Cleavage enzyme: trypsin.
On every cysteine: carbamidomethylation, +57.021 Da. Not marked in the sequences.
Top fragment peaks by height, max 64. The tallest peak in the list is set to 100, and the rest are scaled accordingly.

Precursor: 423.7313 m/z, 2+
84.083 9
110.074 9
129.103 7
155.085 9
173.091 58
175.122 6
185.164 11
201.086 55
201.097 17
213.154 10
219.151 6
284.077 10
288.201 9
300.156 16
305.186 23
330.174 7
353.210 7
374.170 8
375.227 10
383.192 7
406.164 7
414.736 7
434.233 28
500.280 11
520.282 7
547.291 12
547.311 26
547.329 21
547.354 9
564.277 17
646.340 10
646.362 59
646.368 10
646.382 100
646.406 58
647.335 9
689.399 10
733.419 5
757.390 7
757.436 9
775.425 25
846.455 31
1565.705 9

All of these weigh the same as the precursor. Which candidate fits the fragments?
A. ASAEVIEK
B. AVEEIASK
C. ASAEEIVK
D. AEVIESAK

D fits best. Ion types: b and y; matched: 1 for A, 4 for B, 1 for C and 7 for D.

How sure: firm, 99%
Ion assignments: {"y3": 305.186, "y4": 434.233, "y5": 547.311, "y6": 646.382, "y7": 775.425, "b2": 201.086, "b3": 300.156, "y1-H2O": 129.103, "a2": 173.091, "prec-H2O++": 414.736}